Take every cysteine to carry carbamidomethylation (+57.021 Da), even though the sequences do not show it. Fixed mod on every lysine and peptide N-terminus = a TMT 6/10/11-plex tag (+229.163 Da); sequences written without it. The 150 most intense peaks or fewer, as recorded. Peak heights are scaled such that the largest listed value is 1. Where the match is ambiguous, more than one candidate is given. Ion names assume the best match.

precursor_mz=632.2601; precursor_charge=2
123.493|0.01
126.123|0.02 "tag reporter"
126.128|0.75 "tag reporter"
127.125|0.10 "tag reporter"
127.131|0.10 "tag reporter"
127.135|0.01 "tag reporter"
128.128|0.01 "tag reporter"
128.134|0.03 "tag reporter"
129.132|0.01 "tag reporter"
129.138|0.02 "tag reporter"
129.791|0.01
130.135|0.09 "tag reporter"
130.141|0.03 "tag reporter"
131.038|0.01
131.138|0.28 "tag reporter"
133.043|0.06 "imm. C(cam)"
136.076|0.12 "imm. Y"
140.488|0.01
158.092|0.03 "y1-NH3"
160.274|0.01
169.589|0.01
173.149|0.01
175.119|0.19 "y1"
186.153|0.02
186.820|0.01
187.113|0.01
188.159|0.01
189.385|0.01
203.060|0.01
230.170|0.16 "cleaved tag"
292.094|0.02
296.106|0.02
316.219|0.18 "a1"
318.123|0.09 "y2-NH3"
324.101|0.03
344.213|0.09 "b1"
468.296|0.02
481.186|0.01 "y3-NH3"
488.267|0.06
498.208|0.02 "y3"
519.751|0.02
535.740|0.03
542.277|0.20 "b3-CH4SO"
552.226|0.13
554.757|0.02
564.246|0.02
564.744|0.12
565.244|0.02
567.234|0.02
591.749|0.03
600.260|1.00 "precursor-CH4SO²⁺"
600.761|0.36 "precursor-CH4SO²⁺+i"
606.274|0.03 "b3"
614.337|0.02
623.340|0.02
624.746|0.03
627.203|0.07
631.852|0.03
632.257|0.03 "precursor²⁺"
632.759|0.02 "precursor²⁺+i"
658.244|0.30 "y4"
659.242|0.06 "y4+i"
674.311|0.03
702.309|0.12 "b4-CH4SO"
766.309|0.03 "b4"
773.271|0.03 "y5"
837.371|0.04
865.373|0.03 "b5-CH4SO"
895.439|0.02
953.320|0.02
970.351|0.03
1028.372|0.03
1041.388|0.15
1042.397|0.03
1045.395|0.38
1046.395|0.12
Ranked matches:
  NM[+15.9949]DCYCR - 99%
Elemental formula: C46[13C]4H79N14[15N]O17S3
Mass error: +0.9 ppm
Intensity explained: 73%
Bonds covered: 5 of 6
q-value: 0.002
Protein match: Neutrophil defensin 3 (DEFA3, P59666)
Species: Homo sapiens
Precursor neutral mass: 1262.506 Da

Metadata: The sample is from Homo sapiens. Proteogenomic study of lung adenocarcinoma in never-smokers lacking EGFR and ALK alterations, integrating genome, transcriptome and TMT-based proteome and phosphoproteome of tumors and adjacent normal tissue. Tumors were classified into proliferation, immune, angiogenesis and metabolism subgroups with distinct outcomes. Each run is one high-pH fraction of a TMT 10-plex set mixing several patients' samples. Conditions of this sample: material: lung tissue; clinical group: never-smoker lung adenocarcinoma without EGFR or ALK alteration; extract: tryptic peptides, high-pH reversed-phase fraction, global proteome; fraction: 24. Proteins were digested with trypsin. Instrument used: Q Exactive. Fragmentation used: HCD.